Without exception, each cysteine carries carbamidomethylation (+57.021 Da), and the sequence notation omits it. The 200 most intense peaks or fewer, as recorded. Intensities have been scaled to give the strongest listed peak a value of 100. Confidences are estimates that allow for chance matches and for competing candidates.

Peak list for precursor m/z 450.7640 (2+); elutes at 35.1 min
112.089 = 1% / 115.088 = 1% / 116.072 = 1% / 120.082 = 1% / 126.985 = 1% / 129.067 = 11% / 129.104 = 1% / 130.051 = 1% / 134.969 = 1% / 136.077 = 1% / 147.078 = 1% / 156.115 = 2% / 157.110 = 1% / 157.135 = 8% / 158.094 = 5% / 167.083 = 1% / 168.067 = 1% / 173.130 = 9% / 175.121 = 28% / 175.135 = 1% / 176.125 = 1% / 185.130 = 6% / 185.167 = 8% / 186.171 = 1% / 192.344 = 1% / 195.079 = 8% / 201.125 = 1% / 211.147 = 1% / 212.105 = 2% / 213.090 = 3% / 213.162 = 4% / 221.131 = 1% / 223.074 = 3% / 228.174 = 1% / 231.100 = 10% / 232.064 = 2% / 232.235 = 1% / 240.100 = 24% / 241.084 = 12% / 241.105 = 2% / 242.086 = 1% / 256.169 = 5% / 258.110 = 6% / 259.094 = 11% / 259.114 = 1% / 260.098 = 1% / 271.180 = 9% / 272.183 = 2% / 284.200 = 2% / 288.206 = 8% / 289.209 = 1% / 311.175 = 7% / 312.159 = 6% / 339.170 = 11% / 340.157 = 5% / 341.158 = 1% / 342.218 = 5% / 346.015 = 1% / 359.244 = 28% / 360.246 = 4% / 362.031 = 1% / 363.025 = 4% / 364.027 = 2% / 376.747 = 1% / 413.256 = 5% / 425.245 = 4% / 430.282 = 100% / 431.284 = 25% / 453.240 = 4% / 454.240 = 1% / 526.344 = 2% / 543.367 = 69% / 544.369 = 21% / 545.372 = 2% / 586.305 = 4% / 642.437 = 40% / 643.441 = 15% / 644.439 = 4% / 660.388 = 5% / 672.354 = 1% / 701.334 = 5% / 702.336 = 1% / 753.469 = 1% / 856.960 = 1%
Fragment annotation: 175.121 (y1 +R); 288.206 (y2 +L); 359.244 (y3 +A); 430.282 (y4 +A); 543.367 (y5 +I); 642.437 (y6 +V); 259.094 (b2 +EQ(deam)); 157.110 (y1-H2O); 158.094 (y1-NH3); 271.180 (y2-NH3); 342.218 (y3-NH3); 413.256 (y4-NH3); 526.344 (y5-NH3); 241.084 (b2-H2O); 340.157 (b3-H2O); 453.240 (b4-H2O); 231.100 (a2); 157.135 (internal IA-CO); 185.130 (internal IA); 185.167 (internal VI-CO); 213.162 (internal VI); 256.169 (internal IAA); 284.200 (internal VIA); 112.089 (immonium R-NH3); 176.125 (y1+i); 186.171 (internal VI-CO+i); 242.086 (b2-H2O+i); 260.098 (b2+i); 272.183 (y2-NH3+i); 289.209 (y2+i); 341.158 (b3-H2O+i); 360.246 (y3+i); 431.284 (y4+i); 454.240 (b4-H2O+i); 544.369 (y5+i); 545.372 (y5+2i); 643.441 (y6+i); 644.439 (y6+2i)
Leading candidate: EQ(deam)VIAALR
Probability correct: 0.75
Also possible: EQVIAALR picked at isotope +1 - 0.20
The extra dalton could be deamidation or an isotope peak.
Taxon: Homo sapiens
Precursor neutral mass: 899.513 Da

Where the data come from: The sample material stems from Homo sapiens. The protease used was trypsin. Precursor fragmentation: HCD.